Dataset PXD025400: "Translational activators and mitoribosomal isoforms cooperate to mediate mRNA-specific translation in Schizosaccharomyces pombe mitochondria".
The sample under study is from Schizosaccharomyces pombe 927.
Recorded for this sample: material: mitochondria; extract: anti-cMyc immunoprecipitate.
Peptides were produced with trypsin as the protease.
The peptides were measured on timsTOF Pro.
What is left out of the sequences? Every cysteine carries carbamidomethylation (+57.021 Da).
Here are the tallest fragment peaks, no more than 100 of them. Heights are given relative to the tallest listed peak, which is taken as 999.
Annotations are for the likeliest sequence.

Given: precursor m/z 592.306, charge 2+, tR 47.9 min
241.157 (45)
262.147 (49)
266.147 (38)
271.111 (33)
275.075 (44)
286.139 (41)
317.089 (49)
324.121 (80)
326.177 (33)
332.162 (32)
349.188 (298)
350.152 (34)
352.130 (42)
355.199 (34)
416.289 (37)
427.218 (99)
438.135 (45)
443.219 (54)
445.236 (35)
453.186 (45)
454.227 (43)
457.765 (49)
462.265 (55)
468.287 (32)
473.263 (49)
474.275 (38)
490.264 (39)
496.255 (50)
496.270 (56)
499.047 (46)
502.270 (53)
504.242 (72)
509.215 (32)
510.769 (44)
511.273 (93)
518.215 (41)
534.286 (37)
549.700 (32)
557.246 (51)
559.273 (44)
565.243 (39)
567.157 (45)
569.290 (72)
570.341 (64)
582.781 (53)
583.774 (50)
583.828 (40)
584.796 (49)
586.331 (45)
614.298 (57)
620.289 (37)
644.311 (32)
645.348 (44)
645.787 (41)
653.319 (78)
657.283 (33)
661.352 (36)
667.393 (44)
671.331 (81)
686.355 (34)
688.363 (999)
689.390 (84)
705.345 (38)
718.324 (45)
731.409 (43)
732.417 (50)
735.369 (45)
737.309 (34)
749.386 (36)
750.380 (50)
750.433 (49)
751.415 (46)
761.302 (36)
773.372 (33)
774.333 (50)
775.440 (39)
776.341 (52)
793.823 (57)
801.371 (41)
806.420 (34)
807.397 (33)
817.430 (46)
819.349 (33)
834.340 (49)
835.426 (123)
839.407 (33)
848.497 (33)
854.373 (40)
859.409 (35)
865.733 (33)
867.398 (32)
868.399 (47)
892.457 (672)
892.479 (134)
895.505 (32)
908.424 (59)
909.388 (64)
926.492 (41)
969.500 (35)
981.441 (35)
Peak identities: {"y2": 262.147, "y4": 462.265, "y6": 688.363, "y8": 892.457, "y9²⁺": 510.769, "b3": 349.188, "b4": 496.255, "b7": 835.426, "y4-NH3": 445.236, "y6-NH3": 671.331, "y9-NH3²⁺": 502.270, "b3-NH3": 332.162, "b7-H2O": 817.430, "int(PEIS)": 427.218}
Best hit: YKGFPEISSR
Confidence: 99%
Competing matches: none in contention
PTMs: none; Calculated mass: 1182.6033 Da; Matched intensity: 40%; Backbone bonds with an ion: 7 of 9; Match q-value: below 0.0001; Order taken from the database: P5-E6, S9-R10